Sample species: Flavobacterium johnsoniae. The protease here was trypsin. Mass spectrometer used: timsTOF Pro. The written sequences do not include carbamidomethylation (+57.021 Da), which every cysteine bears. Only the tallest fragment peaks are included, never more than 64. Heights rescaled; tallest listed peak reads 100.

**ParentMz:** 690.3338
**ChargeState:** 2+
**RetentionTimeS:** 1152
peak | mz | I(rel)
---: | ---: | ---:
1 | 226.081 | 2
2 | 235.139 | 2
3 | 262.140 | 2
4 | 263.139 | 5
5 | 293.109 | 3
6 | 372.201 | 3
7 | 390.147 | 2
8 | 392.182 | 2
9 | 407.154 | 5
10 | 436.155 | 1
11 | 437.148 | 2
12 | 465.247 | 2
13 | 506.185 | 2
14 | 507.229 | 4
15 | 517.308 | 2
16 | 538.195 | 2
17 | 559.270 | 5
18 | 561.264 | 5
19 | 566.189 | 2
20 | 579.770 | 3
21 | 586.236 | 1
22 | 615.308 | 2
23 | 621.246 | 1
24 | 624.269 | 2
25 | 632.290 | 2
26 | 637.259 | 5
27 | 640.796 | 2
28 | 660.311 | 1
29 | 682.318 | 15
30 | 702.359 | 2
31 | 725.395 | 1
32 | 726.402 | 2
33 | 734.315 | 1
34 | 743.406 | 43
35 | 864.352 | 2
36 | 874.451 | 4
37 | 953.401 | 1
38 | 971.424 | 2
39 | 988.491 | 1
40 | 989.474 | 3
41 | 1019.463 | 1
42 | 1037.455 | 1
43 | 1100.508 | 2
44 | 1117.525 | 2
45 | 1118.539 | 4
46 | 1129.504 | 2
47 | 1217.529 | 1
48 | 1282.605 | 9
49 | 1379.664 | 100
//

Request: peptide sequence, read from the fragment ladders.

Since the precursor at m/z 690.3338 has charge 2+, its neutral mass is 1378.653 Da.

Series: y; read from: C-terminus; start: water plus a proton (19.018):
y2 262.140: +243.122 = a gap that could be D + K, or R + S
y4 517.308: +255.168 = a gap that could be R + V
y6 743.406: +226.098 = a gap that could be E + P
y7 874.451: +131.045 = M
y8 988.491: +114.040 = N
y9 1117.525: +129.034 = E
Subtracting the last y ion from MH+: 262.14 = a gap that could be V + Y

Stepping through the b ions from the N-terminus, beginning from a proton (1.007):
b2 263.139: +262.132 = a gap that could be V + Y
b3 392.182: +129.043 = E
b5 637.259: +245.077 = a gap that could be M + N
b6 734.315: +97.056 = P
b8 1019.463: +285.148 = a gap that could be E + R, or V + W
b9 1118.539: +99.076 = V
From the last b ion up to MH+ less water: 243.11 = a gap that could be D + K, or G + W

From b 734.315, y 517.308 and the neutral mass: 129.04 = E
From b 1019.463, y 517.308 and the neutral mass: 156.10 = R

What the steps support is <gap 262.132>ENMPERV<gap 243.122>; they leave the rest open.

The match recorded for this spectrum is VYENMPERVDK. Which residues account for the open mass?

262.132: VY, 262.132 by calculation
243.122: DK, 243.122 by calculation
The peptide's calculated mass is 1378.655 Da.

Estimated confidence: confident, 99%
Labelled peaks: 262.140 y2; 263.139 b2; 372.201 y6^2; 392.182 b3; 407.154 internal-YEN; 517.308 y4; 538.195 internal-YENM; 559.270 y9^2; 632.290 y10-17^2; 637.259 b5; 640.796 y10^2; 725.395 y6-18; 734.315 b6; 743.406 y6; 874.451 y7; 988.491 y8; 1019.463 b8; 1100.508 b9-18; 1117.525 y9; 1118.539 b9; 1379.664 precursor